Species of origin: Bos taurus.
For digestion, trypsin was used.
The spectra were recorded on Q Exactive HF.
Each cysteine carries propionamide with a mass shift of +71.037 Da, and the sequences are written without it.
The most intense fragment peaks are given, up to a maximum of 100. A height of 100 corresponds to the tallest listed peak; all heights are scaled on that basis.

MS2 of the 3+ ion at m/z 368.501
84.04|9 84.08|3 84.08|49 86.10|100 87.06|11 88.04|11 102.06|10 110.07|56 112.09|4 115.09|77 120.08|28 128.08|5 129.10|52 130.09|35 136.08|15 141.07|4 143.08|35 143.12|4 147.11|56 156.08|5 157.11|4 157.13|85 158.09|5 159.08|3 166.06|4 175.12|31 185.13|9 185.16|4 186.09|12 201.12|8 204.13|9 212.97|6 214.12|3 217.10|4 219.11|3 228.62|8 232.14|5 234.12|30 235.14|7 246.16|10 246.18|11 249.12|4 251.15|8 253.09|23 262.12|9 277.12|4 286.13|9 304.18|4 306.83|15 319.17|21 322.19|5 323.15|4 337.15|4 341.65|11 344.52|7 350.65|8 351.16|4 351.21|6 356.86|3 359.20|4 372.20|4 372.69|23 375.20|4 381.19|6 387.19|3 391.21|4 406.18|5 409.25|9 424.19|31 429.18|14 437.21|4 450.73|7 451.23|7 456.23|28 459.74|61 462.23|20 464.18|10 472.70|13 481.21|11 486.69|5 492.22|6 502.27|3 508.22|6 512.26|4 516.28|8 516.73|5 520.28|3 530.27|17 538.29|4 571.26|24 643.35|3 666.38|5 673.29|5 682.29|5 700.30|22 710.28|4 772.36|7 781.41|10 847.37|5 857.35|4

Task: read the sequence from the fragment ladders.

For the precursor at m/z 368.501 in charge state 3+, the neutral mass is 1102.481 Da.

Series: y; read from: C-terminus; start: water plus a proton (19.018):
y1 175.12: +156.10 = R
y2 232.14: +57.02 = G
y3 319.17: +87.03 = S
y4 456.23: +137.06 = H
y5 571.26: +115.03 = a mass that would fit D
y6 700.30: +129.04 = E
y7 847.37: +147.07 = F
Gap between the last y ion and the whole peptide (MH+): 256.12 = a mass that would fit Q + Q

These singly charged ions give only part of the sequence: [256.12 Da]FE[115.03 Da]HSGR.

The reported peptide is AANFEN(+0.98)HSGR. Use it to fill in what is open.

AAN weighs 256.117, for the gap of 256.12.
N(+0.98) weighs 115.027, for the gap of 115.03.
Its calculated mass is 1102.479 Da, and the precursor gives 1102.481.

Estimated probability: 0.99
Ion assignments: {"immonium E-H2O": 84.04, "immonium N": 87.06, "immonium E": 102.06, "immonium H": 110.07, "immonium R-NH3": 112.09, "a2": 115.09, "immonium F": 120.08, "b2": 143.08, "y1-H2O": 157.11, "y1-NH3": 158.09, "y1": 175.12, "y4++": 228.62, "y2": 232.14, "y5++": 286.13, "y3": 319.17, "y6-H2O++": 341.65, "y6++": 350.65, "y7++": 424.19, "y4": 456.23, "y8-NH3++": 472.70, "y8++": 481.21, "y9-NH3++": 508.22, "y9++": 516.73, "y5": 571.26, "y6-H2O": 682.29, "y6": 700.30, "y7": 847.37}